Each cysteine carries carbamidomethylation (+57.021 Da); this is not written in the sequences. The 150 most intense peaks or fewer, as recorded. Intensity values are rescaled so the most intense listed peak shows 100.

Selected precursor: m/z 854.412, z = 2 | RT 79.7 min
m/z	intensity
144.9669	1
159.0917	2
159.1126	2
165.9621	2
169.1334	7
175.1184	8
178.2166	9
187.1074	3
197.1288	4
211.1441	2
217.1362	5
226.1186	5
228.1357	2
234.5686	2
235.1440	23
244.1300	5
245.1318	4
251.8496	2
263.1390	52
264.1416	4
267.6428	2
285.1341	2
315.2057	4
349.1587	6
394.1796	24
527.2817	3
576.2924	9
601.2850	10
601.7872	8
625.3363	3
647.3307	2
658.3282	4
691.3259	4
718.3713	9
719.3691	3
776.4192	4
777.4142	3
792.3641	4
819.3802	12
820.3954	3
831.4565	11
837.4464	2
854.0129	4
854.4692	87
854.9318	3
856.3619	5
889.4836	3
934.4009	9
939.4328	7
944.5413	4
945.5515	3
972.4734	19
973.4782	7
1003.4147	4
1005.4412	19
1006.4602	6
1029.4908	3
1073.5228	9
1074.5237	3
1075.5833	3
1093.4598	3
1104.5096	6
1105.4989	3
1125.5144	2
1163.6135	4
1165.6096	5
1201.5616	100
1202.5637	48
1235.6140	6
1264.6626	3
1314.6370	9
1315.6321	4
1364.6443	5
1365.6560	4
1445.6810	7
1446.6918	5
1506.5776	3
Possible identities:
* YVMLPVADQDQCIR [very strong]
Chemical formula: C73H118N20O23S2 | Theoretical neutral mass: 1706.8120 Da | Explained intensity: 55% | Bond coverage: 9 of 13 | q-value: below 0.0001 | Protein match: Haptoglobin (HP, P00738) | Position in protein: 298-311 | Protein's organism: Homo sapiens | Observed mass: 1706.809 Da | Order not shown by the fragments: Y1-V2, Q9-D10, Q11-I13
Ion assignments: y1 (175.1184), y4 (576.2924), y6 (819.3802), y7 (934.4009), y8 (1005.4412), y9 (1104.5096), y10 (1201.5616), y10(2+) (601.2850), y11 (1314.6370), y12 (1445.6810), b2 (263.1390), b3 (394.1796), a2 (235.1440), int. PV-CO (169.1334), int. PV (197.1288), int. LP (211.1441), int. ML-CO (217.1362), int. ML (245.1318), b2 iso1 (264.1416), y10(2+) iso1 (601.7872), y10 iso1 (1202.5637), y11 iso1 (1315.6321), y12 iso1 (1446.6918)

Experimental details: Sampled organism(s): Homo sapiens. Recorded for this sample: material: retinal pigment epithelium, organelle-enriched fraction; clinical group: early AMD (Minnesota Grading System stage 2). Proteolytic enzyme: trypsin. Acquisition instrument: Orbitrap Fusion Lumos.